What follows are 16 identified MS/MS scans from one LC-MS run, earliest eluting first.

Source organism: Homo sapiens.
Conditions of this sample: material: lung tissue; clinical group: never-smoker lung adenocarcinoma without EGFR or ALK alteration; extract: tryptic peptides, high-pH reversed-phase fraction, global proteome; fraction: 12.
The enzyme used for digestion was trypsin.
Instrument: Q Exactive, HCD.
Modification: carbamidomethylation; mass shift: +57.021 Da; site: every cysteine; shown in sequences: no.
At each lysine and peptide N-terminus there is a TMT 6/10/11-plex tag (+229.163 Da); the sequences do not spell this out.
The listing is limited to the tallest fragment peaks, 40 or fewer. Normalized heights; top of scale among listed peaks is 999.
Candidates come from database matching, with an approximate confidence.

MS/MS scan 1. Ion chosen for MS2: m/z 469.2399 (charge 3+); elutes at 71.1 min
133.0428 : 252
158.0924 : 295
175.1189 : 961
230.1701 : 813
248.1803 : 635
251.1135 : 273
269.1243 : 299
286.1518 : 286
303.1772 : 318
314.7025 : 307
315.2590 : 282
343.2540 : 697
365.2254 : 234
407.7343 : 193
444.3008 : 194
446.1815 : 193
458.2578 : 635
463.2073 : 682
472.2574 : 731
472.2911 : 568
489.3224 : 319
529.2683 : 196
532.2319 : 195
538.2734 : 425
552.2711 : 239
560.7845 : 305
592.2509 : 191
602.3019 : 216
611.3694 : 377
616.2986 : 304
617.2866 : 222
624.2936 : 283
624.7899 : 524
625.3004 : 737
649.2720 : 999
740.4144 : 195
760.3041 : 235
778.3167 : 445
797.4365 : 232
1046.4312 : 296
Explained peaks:
  133.0428 imm. C(cam)
  158.0924 y1-NH3+
  175.1189 y1+
  230.1701 intact tag
  286.1518 y2-NH3+
  303.1772 y2+
  314.7025 b3++
  315.2590 a1+
  343.2540 b1+
  407.7343 b5++
  444.3008 a2+
  446.1815 y3-NH3+
  463.2073 y3+
  472.2574 b6++
  532.2319 y8++
  552.2711 b7++
  592.2509 y4+
  611.3694 b3-NH3+
  616.2986 b8++
  649.2720 y5+
  740.4144 b4-NH3+
  760.3041 y6-H2O+
  778.3167 y6+
  797.4365 b5-NH3+
  1046.4312 y8-NH3+
Rank 1: IEREGECQR, almost certain
Mods: only the fixed ones | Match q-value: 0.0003 | Organism: Homo sapiens | Stretches of unproven order: E2-R3

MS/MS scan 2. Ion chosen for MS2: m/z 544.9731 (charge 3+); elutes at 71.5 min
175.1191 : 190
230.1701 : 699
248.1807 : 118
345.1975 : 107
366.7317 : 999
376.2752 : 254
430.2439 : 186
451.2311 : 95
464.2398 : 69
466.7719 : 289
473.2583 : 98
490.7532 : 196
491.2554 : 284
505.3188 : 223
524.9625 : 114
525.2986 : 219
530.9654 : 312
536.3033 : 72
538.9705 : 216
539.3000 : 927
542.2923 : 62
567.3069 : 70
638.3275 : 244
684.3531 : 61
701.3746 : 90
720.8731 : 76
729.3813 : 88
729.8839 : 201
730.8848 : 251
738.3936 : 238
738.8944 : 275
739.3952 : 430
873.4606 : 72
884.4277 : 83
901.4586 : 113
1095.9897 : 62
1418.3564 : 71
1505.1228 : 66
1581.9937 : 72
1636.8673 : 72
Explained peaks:
  230.1701 intact tag
  345.1975 b1+
  366.7317 y4++
  376.2752 y1+
  430.2439 y9+++
  451.2311 b6++
  466.7719 y6++
  505.3188 y2+
  538.9705 p-H2O+++
  539.3000 p-NH3+++
  684.3531 b4-NH3+
  701.3746 b4+
  873.4606 a6+
  884.4277 b6-NH3+
  901.4586 b6+
Rank 1: DRAEAEAREK, highly likely
Mods: only the fixed ones | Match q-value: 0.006 | Stretches of unproven order: R2-E4, A5-E6, A7-R8

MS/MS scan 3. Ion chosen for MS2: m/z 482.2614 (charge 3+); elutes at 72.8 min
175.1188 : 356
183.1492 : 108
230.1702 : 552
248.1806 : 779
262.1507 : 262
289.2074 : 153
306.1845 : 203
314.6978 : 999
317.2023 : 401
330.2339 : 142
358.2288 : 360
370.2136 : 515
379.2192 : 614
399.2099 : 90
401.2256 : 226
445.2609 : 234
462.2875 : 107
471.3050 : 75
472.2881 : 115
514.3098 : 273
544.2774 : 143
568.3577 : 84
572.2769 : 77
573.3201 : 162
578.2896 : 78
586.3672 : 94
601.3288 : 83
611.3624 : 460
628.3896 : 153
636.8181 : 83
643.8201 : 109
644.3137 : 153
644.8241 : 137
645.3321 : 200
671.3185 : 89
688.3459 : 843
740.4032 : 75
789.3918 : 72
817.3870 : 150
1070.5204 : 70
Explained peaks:
  175.1188 y1+
  230.1702 intact tag
  262.1507 y2+
  306.1845 y5-NH3++
  314.6978 y5++
  330.2339 a1+
  358.2288 b1+
  370.2136 y6-H2O++
  379.2192 y6++
  401.2256 y3-NH3+
  445.2609 b2+
  514.3098 y4-NH3+
  544.2774 y9++
  573.3201 b3+
  611.3624 y5-NH3+
  628.3896 y5+
  671.3185 b4-NH3+
  688.3459 b4+
  740.4032 y6-NH3+
  789.3918 a5+
  817.3870 b5+
  1070.5204 y9-NH3+
Rank 1: QSQDEPLRSR, almost certain
Mods: only the fixed ones | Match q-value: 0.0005 | Organism: Homo sapiens | Stretches of unproven order: P6-R8

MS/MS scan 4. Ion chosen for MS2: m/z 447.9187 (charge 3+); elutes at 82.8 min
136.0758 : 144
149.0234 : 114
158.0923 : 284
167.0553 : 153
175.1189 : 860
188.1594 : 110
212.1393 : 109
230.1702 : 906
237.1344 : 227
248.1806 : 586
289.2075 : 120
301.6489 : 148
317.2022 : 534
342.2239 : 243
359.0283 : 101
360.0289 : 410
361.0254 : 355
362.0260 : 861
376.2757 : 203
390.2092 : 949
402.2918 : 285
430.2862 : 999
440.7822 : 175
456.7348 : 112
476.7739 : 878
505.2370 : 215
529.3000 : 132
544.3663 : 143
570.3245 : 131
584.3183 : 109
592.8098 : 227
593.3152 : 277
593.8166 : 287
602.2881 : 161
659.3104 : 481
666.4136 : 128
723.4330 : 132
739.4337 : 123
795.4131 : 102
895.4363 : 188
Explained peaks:
  158.0923 y1-NH3+
  175.1189 y1+
  230.1702 intact tag
  289.2075 a1+
  301.6489 y5++
  317.2022 b1+
  342.2239 b4++
  390.2092 y3+
  402.2918 a2+
  430.2862 b2+
  456.7348 y8++
  476.7739 b7++
  505.2370 y4+
  584.3183 b9++
  602.2881 y5+
  659.3104 y6+
  666.4136 b4-NH3+
  723.4330 b5-NH3+
  895.4363 y8-NH3+
Rank 1: SLPRGPDSQR, almost certain
Mods: only the fixed ones | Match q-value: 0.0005 | Organism: Homo sapiens | Stretches of unproven order: P3-R4, S8-Q9

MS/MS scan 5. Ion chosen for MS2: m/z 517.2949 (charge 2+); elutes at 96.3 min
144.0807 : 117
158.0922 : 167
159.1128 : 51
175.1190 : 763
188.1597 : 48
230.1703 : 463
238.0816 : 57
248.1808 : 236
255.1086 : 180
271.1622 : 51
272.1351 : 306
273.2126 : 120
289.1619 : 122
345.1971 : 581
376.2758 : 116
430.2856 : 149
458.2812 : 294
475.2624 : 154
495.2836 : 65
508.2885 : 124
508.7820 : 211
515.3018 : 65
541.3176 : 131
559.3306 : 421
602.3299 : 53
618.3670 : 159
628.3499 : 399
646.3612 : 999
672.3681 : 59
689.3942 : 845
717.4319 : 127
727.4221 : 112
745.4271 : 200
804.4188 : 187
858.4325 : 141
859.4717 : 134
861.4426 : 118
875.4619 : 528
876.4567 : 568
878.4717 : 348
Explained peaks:
  158.0922 y1-NH3+
  175.1190 y1+
  230.1703 intact tag
  272.1351 y2-NH3+
  289.1619 y2+
  345.1971 b1+
  430.2856 a2+
  458.2812 b2+
  475.2624 y4+
  508.2885 p-H2O++
  508.7820 p-NH3++
  541.3176 b3-H2O+
  559.3306 b3+
  618.3670 a4+
  628.3499 b4-H2O+
  646.3612 b4+
  672.3681 y6-NH3+
  689.3942 y6+
  717.4319 a5+
  727.4221 b5-H2O+
  745.4271 b5+
  859.4717 b6+
Rank 1: DLTSVNR, almost certain
Mods: only the fixed ones | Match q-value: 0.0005 | Organism: Homo sapiens | Stretches of unproven order: none

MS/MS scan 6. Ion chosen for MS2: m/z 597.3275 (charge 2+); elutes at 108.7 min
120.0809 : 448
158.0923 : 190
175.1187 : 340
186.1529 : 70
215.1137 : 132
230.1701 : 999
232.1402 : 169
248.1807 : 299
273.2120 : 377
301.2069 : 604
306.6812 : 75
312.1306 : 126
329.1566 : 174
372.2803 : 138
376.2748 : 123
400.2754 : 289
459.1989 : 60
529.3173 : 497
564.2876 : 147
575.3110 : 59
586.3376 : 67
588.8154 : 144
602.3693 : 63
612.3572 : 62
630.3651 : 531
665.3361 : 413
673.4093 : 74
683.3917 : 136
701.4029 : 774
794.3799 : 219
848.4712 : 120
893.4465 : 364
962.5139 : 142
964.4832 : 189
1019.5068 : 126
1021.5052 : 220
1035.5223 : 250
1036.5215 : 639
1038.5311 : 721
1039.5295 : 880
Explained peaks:
  120.0809 imm. F
  158.0923 y1-NH3+
  175.1187 y1+
  215.1137 y2-NH3+
  230.1701 intact tag
  232.1402 y2+
  273.2120 a1+
  301.2069 b1+
  329.1566 y3-NH3+
  372.2803 a2+
  400.2754 b2+
  529.3173 b3+
  564.2876 y5+
  588.8154 p-NH3++
  602.3693 a4+
  612.3572 b4-H2O+
  630.3651 b4+
  665.3361 y6+
  673.4093 a5+
  683.3917 b5-H2O+
  701.4029 b5+
  794.3799 y7+
  848.4712 b6+
  893.4465 y8+
  962.5139 b7+
Rank 1: AVETAFNGR, almost certain
Mods: only the fixed ones | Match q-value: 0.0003 | Organism: Homo sapiens | Stretches of unproven order: none

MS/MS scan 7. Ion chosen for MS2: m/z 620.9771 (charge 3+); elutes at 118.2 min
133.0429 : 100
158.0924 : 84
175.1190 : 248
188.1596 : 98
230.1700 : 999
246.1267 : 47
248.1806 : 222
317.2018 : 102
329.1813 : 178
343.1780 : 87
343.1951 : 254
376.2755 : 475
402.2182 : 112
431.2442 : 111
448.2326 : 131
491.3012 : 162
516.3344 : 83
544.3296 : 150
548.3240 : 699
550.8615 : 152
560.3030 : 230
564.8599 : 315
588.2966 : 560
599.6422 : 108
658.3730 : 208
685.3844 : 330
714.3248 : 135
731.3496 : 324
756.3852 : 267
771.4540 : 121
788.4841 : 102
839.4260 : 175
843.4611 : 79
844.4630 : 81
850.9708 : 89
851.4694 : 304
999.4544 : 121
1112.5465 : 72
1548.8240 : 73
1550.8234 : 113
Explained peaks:
  133.0429 imm. C(cam)
  230.1700 intact tag
  317.2018 a1+
  343.1951 y4++
  376.2755 y1+
  402.2182 b2+
  491.3012 y2+
  548.3240 y3+
  560.3030 a3+
  588.2966 b3+
  599.6422 p-CH4SO+++
  685.3844 y4+
  756.3852 b5+
  839.4260 b6-CH4SO+
  999.4544 b7-CH4SO+
Rank 1: DGWPAM[Oxidation]CIHGDK, almost certain
Mods: oxidation on M6 | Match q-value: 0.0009 | Organism: Homo sapiens | Stretches of unproven order: D1-G2, P4-A5, M6-I8

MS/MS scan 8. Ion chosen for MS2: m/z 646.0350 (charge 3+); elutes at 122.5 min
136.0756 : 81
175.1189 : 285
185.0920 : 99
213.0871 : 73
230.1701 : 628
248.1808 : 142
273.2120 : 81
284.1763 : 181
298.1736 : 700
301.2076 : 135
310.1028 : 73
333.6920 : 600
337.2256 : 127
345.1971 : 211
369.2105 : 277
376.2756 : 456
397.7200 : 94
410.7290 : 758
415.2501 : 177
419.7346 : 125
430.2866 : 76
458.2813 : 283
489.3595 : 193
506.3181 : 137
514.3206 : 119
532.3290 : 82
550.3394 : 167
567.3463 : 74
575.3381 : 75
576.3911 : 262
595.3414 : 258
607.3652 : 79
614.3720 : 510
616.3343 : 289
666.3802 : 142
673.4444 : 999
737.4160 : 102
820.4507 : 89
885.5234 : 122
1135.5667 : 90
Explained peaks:
  185.0920 internal PS
  213.0871 internal PD
  230.1701 intact tag
  298.1736 b3++
  333.6920 b4++
  337.2256 y4++
  345.1971 b1+
  369.2105 b5++
  376.2756 y1+
  410.7290 b6-H2O++
  419.7346 b6++
  430.2866 a2+
  458.2813 b2+
  489.3595 y2+
  567.3463 a3+
  576.3911 y3+
  595.3414 b3+
  666.3802 b4+
  673.4444 y4+
  737.4160 b5+
  820.4507 b6-H2O+
  885.5234 y6+
Rank 1: DLHAATVNPDPSLK, almost certain
Mods: only the fixed ones | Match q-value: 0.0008 | Organism: Homo sapiens | Stretches of unproven order: V7-N8, P9-D10

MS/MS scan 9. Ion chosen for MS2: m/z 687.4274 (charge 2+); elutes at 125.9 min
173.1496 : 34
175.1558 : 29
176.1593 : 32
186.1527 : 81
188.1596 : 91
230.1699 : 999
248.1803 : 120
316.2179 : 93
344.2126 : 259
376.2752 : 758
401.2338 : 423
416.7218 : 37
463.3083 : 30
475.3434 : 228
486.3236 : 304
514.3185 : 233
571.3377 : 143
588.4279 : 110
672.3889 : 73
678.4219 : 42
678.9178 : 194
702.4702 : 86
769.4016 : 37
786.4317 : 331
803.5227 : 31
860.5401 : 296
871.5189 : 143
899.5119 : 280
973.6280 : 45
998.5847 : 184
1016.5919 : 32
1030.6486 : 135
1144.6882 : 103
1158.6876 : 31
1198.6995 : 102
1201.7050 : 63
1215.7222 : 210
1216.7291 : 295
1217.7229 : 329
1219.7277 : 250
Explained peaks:
  230.1699 intact tag
  316.2179 a1+
  344.2126 b1+
  376.2752 y1+
  401.2338 b2+
  475.3434 y2+
  486.3236 a3+
  514.3185 b3+
  571.3377 b4+
  588.4279 y3+
  672.3889 b5+
  678.4219 p-H2O++
  678.9178 p-NH3++
  702.4702 y4+
  769.4016 b6-NH3+
  786.4317 b6+
  803.5227 y5+
  860.5401 y6+
  871.5189 a7+
  899.5119 b7+
  973.6280 y7+
  998.5847 b8+
  1030.6486 y8+
Rank 1: NGIGTNLVK, almost certain
Mods: only the fixed ones | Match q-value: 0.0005 | Organism: Homo sapiens | Stretches of unproven order: none

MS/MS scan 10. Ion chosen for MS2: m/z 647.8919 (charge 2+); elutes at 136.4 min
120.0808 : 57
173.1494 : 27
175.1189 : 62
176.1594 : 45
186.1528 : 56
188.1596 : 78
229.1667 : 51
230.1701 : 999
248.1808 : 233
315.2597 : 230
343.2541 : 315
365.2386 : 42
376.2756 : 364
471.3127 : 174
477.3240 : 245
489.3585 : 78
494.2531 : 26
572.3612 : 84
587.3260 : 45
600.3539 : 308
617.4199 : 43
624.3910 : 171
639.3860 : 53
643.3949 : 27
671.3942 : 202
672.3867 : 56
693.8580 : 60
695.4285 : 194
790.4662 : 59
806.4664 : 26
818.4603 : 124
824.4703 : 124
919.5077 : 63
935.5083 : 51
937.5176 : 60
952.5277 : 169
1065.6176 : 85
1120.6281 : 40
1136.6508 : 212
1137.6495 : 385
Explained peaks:
  120.0808 imm. F
  230.1701 intact tag
  315.2597 a1+
  343.2541 b1+
  376.2756 y1+
  471.3127 b2+
  477.3240 y2+
  572.3612 a3+
  600.3539 b3+
  624.3910 y3+
  643.3949 a4+
  671.3942 b4+
  695.4285 y4+
  790.4662 a5+
  806.4664 y5-H2O+
  818.4603 b5+
  824.4703 y5+
  919.5077 b6+
  935.5083 y6-NH3+
  952.5277 y6+
Rank 1: LQEAFTK, almost certain
Mods: only the fixed ones | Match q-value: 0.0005 | Organism: Homo sapiens | Stretches of unproven order: none

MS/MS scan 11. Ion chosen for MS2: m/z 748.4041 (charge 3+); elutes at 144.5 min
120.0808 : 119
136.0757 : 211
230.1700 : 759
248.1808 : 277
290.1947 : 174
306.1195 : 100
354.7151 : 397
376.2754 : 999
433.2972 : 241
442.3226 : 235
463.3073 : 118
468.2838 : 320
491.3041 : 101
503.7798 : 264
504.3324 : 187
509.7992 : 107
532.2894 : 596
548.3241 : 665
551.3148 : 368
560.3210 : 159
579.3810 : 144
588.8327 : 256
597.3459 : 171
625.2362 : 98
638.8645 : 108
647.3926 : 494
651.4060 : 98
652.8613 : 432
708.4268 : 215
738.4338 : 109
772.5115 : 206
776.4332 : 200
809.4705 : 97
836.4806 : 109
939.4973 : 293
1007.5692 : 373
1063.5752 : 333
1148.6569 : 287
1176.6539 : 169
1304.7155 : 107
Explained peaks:
  136.0757 imm. Y
  230.1700 intact tag
  376.2754 y1+
  491.3041 y2+
  503.7798 b7++
  532.2894 b8++
  548.3241 y3+
  588.8327 b9++
  647.3926 y4+
  652.8613 b10++
  776.4332 y5+
  939.4973 y6+
  1063.5752 b8+
  1148.6569 a9+
  1176.6539 b9+
  1304.7155 b10+
Rank 1: RDYSIAAGLQYEVGDK, almost certain
Mods: only the fixed ones | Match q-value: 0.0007 | Organism: Homo sapiens | Stretches of unproven order: R1-A7

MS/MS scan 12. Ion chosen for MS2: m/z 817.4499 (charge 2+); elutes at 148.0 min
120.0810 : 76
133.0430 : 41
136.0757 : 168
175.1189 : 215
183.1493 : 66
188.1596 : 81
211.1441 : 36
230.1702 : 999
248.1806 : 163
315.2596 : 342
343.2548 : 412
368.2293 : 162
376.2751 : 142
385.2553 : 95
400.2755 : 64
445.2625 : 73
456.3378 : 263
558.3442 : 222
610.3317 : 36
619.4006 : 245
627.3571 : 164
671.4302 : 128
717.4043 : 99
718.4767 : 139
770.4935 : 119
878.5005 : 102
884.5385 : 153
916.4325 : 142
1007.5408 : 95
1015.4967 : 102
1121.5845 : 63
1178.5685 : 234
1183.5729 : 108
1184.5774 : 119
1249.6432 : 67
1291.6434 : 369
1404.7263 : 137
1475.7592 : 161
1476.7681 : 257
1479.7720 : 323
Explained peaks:
  133.0430 imm. C(cam)
  136.0757 imm. Y
  175.1189 y1+
  183.1493 internal PL-CO
  211.1441 internal PL
  230.1702 intact tag
  315.2596 a1+
  343.2548 b1+
  368.2293 y3-NH3+
  385.2553 y3+
  456.3378 b2+
  610.3317 y5-NH3+
  619.4006 b3+
  627.3571 y5+
  878.5005 b5+
  916.4325 y7+
  1007.5408 b6+
  1015.4967 y8+
  1121.5845 b7+
  1178.5685 y9+
  1249.6432 b8+
  1291.6434 y10+
Rank 1: ILYVCENQPLR, almost certain
Mods: only the fixed ones | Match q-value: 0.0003 | Stretches of unproven order: P9-L10

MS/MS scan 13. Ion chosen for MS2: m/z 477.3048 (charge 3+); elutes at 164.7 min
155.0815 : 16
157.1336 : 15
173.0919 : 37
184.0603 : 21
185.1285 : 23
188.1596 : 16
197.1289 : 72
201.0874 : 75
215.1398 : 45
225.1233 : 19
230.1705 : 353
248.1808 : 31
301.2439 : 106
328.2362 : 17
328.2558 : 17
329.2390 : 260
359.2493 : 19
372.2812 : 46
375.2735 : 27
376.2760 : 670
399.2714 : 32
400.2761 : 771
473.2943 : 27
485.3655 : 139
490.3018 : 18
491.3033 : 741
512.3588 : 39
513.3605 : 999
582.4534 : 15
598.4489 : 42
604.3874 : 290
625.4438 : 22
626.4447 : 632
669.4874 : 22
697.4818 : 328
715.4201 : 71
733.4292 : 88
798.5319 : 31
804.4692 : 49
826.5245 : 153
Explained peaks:
  157.1336 internal AI-CO
  173.0919 internal AE-CO
  185.1285 internal AI
  201.0874 internal AE
  230.1705 intact tag
  301.2439 a1+
  329.2390 b1+
  359.2493 y1-NH3+
  372.2812 a2+
  376.2760 y1+
  400.2761 b2+
  473.2943 y2-H2O+
  485.3655 a3+
  491.3033 y2+
  513.3605 b3+
  598.4489 a4+
  604.3874 y3+
  626.4447 b4+
  669.4874 a5+
  697.4818 b5+
  715.4201 y4-H2O+
  733.4292 y4+
  798.5319 a6+
  804.4692 y5+
  826.5245 b6+
Rank 1: VAILAELDK, almost certain
Mods: only the fixed ones | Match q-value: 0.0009 | Organism: Homo sapiens | Stretches of unproven order: none

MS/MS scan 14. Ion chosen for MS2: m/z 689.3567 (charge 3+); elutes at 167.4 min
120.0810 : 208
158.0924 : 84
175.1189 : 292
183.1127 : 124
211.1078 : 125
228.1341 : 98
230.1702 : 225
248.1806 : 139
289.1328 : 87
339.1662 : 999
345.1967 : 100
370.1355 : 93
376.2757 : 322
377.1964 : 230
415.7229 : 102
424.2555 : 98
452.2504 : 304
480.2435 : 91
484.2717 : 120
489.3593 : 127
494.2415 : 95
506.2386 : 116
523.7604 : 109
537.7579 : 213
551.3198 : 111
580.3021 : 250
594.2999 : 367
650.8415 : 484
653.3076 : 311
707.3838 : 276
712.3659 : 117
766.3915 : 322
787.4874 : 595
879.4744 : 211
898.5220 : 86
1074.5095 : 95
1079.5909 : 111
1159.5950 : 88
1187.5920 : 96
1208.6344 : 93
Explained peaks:
  120.0810 imm. F
  158.0924 y1-NH3+
  175.1189 y1+
  230.1702 intact tag
  289.1328 y2-NH3+
  345.1967 b1+
  377.1964 y3+
  484.2717 b2-NH3+
  494.2415 b6++
  506.2386 y4+
  537.7579 b7++
  594.2999 b8++
  650.8415 b9++
  653.3076 y5+
  707.3838 b10++
  712.3659 b4-NH3+
  766.3915 y6+
  879.4744 y7+
  1074.5095 b7+
  1079.5909 y9+
  1159.5950 a8+
  1187.5920 b8+
  1208.6344 y10+
Rank 1: DRPMEESLLLFEAMR, almost certain
Mods: only the fixed ones | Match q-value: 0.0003 | Organism: Homo sapiens | Stretches of unproven order: R2-E5, A13-M14

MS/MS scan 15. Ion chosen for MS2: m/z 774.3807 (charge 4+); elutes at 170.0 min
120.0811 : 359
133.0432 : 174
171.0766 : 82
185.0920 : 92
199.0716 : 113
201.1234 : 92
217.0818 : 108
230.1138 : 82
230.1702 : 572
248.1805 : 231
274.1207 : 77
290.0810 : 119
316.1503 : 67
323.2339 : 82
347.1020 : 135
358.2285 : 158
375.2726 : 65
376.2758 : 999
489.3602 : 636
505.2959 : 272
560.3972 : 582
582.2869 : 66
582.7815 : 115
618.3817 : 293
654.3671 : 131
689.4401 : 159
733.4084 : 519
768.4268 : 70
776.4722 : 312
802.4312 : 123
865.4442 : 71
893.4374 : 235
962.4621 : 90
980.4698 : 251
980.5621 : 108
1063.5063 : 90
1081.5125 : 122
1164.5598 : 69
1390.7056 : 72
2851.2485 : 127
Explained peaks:
  120.0811 imm. F
  133.0432 imm. C(cam)
  199.0716 internal SE-H2O
  201.1234 internal LS
  217.0818 internal SE
  230.1138 internal TQ
  230.1702 intact tag
  274.1207 internal LC
  290.0810 internal CE
  316.1503 internal SDL
  347.1020 internal CEG
  358.2285 b1+
  376.2758 y1+
  489.3602 y2+
  505.2959 b2+
  560.3972 y3+
  618.3817 b3+
  689.4401 y4+
  733.4084 b4+
  776.4722 y5+
  865.4442 a5+
  893.4374 b5+
  962.4621 b6-H2O+
  980.4698 b6+
  980.5621 y7+
  1063.5063 b7-H2O+
  1081.5125 b7+
  1164.5598 b8-H2O+
Rank 1: QFLDCSTTQSDLSLCEGFSEALK, almost certain
Mods: only the fixed ones | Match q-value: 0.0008 | Organism: Homo sapiens | Stretches of unproven order: T8-E16, G17-F18

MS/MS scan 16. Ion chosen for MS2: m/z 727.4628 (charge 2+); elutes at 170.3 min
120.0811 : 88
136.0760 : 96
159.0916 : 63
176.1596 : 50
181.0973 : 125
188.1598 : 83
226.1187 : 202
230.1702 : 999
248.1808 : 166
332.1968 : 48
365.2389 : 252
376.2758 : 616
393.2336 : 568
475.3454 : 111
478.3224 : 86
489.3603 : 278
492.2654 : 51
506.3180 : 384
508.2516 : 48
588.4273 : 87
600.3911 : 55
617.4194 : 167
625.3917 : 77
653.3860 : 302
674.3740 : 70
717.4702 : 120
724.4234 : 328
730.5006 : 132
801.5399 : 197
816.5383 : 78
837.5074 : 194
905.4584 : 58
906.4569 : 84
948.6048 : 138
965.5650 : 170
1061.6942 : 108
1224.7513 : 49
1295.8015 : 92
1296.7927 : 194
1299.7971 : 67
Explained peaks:
  120.0811 imm. F
  136.0760 imm. Y
  230.1702 intact tag
  332.1968 internal LFA
  365.2389 a1+
  376.2758 y1+
  393.2336 b1+
  478.3224 a2+
  489.3603 y2+
  506.3180 b2+
  600.3911 y3-NH3+
  617.4194 y3+
  625.3917 a3+
  653.3860 b3+
  724.4234 b4+
  730.5006 y4+
  801.5399 y5+
  837.5074 b5+
  948.6048 y6+
  965.5650 b6+
  1061.6942 y7+
Rank 1: YLFALQLK, almost certain
Mods: only the fixed ones | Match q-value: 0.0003 | Organism: Homo sapiens | Stretches of unproven order: none